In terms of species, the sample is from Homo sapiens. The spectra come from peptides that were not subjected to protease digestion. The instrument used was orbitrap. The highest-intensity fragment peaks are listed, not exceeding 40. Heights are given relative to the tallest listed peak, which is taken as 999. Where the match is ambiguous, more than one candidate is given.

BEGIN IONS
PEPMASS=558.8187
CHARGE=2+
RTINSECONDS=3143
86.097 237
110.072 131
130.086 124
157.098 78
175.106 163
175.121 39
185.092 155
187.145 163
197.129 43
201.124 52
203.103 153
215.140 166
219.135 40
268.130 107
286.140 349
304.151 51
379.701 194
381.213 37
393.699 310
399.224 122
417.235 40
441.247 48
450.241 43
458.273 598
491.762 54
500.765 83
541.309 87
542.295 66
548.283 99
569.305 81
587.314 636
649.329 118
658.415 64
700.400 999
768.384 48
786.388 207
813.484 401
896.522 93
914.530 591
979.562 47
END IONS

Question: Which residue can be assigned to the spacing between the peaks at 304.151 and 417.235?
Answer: The step is 113.084; leucine or isoleucine (L/I) has residue mass 113.084 and matches it.

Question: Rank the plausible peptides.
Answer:
1. TTTLIEPVSR [near certain]

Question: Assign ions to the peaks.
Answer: 175.121 [y1 +R], 458.273 [y4 +PVS], 587.314 [y5 +E], 700.400 [y6 +I], 813.484 [y7 +L], 914.530 [y8 +T], 203.103 [b2 +TT], 304.151 [b3 +T], 417.235 [b4 +L], 441.247 [y4-NH3], 569.305 [y5-H2O], 896.522 [y8-H2O], 185.092 [b2-H2O], 286.140 [b3-H2O], 399.224 [b4-H2O], 175.106 [a2], 187.145 [internal TL-CO], 197.129 [internal PV], 215.140 [internal TL], 86.097 [immonium L/I]

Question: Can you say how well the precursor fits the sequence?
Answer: We calculate m/z 558.8166, so the error is +3.8 ppm.